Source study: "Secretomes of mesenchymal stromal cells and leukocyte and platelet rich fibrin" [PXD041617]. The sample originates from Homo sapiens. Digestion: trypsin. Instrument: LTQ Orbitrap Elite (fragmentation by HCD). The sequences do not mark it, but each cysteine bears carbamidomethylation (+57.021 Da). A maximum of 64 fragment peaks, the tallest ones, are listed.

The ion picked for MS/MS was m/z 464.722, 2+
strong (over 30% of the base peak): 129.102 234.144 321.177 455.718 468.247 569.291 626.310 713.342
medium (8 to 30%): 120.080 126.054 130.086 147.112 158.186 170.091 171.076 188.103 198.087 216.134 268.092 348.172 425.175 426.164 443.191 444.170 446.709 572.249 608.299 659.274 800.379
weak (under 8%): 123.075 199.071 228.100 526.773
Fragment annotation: 120.08 -> Imm-F, 129.10 -> y1-H2O, 130.09 -> y1-NH3, 147.11 -> y1, 188.10 -> a2, 198.09 -> b2-H2O, 199.07 -> b2-NH3, 216.13 -> y2-H2O, 234.14 -> y2, 321.18 -> y3, 348.17 -> y7-H2O^2+, 443.19 -> b5-H2O, 444.17 -> b5-NH3, 455.72 -> prec-H2O^2+, 468.25 -> y4, 569.29 -> y5, 608.30 -> y6-H2O, 626.31 -> y6, 713.34 -> y7, 800.38 -> y8
Ranked matches:
1. QSSGTFSSK (99%)
Molecular formula: C38H61N11O16
Calculated mass: 927.4298 Da
Intensity explained: 77%
Protein: Alpha-2-macroglobulin (A2M, P01023)
Location: 1281-1289
Species: Homo sapiens
Termini: one end was not made by the enzyme
Order not fixed by the main ion series: none